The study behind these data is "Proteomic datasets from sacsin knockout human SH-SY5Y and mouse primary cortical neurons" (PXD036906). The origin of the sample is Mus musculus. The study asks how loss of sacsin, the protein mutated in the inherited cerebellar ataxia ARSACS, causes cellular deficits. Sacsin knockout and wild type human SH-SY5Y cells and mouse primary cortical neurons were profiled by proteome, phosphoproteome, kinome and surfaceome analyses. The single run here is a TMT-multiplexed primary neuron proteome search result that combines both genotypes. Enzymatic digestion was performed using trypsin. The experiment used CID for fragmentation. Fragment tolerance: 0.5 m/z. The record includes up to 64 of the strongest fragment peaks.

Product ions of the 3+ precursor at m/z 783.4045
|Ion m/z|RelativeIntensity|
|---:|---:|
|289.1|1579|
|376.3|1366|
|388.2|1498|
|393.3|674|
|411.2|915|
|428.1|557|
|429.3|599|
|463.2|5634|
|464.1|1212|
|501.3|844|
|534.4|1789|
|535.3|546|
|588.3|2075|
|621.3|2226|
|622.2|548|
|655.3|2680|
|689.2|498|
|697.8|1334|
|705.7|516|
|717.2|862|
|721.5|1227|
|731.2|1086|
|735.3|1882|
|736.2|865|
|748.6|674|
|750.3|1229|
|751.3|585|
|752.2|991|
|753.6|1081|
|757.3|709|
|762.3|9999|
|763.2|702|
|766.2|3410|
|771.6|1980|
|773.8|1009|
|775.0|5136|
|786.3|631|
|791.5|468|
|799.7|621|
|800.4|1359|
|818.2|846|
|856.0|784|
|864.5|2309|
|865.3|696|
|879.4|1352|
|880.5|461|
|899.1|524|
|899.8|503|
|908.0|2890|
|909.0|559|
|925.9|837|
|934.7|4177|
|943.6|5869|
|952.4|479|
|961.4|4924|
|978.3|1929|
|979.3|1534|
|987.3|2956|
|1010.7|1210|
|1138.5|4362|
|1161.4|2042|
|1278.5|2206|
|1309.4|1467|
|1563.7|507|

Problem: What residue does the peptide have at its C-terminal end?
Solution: K (lysine).

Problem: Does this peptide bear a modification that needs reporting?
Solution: Yes, the peptide has a TMT 6/10/11-plex tag on K6 and a TMT 6/10/11-plex tag on K18.

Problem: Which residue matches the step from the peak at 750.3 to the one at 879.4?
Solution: Spacing 129.1 -> glutamate (E), residue mass 129.0.

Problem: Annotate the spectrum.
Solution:
- 376.3: y_1
- 393.3: b_6(2+)
- 428.1: b_5
- 463.2: y_2
- 464.1: y_2+i
- 534.4: y_3
- 535.3: y_3+i
- 621.3: y_4
- 622.2: y_4+i
- 697.8: y_15(3+)
- 721.5: y_16(3+)
- 735.3: b_12(2+)
- 750.3: y_5
- 751.3: y_5+i
- 800.4: b_13(2+)
- 864.5: b_14(2+) or b_7-18
- 879.4: y_6
- 880.5: y_6+i
- 899.1: b_15-18(2+)
- 908.0: b_15(2+)
- 934.7: b_16-18(2+)
- 943.6: b_16(2+)
- 961.4: y_13(2+)
- 987.3: b_17(2+)
- 1010.7: y_14(2+)
- 1563.7: y_12

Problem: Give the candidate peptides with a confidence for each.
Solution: {"DAAAVK[+229.1629]PTENNEEESASK[+229.1629]": "very high"}

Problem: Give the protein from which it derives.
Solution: Eukaryotic translation initiation factor 5B (Eif5b, Q05D44), residues 77 to 94.

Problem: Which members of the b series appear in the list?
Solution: b5, b6, b12, b13, b15, b16 and b17.

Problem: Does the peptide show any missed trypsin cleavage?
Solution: There are none.

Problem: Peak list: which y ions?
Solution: y1, y2, y3, y4, y5, y6, y12, y13, y14, y15 and y16.